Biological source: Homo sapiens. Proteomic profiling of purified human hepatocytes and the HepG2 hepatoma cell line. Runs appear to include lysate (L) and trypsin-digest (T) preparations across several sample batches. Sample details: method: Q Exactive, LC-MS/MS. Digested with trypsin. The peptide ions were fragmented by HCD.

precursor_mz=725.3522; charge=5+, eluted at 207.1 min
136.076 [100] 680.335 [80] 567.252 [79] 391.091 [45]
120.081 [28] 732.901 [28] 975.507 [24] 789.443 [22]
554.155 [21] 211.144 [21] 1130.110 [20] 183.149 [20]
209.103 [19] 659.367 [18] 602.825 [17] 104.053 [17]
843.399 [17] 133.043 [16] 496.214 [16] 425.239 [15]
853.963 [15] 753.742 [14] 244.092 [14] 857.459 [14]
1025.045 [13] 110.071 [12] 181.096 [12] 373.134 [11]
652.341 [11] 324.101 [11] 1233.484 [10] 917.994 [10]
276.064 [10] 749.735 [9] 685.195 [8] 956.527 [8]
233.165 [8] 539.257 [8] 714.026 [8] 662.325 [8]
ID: HATGEAIYC(+57.02)DDMPLVDQELFLTFVTSSRAHAK (prob. 0.99)
Modified residues: carbamidomethylation on C9; Monoisotopic mass: 3621.7232 Da; Precursor error: +0.4 ppm; Backbone bonds with an ion: 17 of 31; Protein match: Aldehyde oxidase (AOX1, Q06278); Position in protein: 592-623; Precursor neutral mass: 3621.725 Da; Order not fixed by the main ion series: H1-A2, T3-E5, C9-D11, P13-L14, T22-F23, T25-K32
Fragment matches:
136.076 [100](imm. Y) 680.335 [80](b7) 567.252 [79](b6) 391.091 [45](C(+57.02)DD internal)
120.081 [28](imm. F) 732.901 [28](y13²⁺) 975.507 [24](y17²⁺) 789.443 [22](y14²⁺)
554.155 [21](YC(+57.02)DD internal) 211.144 [21](PL internal) 1130.110 [20](y20²⁺) 183.149 [20](PL-CO internal)
209.103 [19](b2) 659.367 [18](y12²⁺) 602.825 [17](y11²⁺) 104.053 [17](imm. M)
843.399 [17](b8) 133.043 [16](imm. C(cam)) 496.214 [16](b5) 425.239 [15](PLVD internal)
853.963 [15](y15²⁺) 753.742 [14](y20³⁺) 244.092 [14](DQ internal) 857.459 [14](y8)
1025.045 [13](y18²⁺) 110.071 [12](imm. H) 181.096 [12](?) 373.134 [11](DQE internal)
652.341 [11](a7) 324.101 [11](YC(+57.02) internal) 1233.484 [10](b11) 917.994 [10](y16²⁺)
276.064 [10](C(+57.02)D internal) 749.735 [9](?) 685.195 [8](?) 956.527 [8](y9)
233.165 [8](?) 539.257 [8](a6) 714.026 [8](?) 662.325 [8](b7-H2O)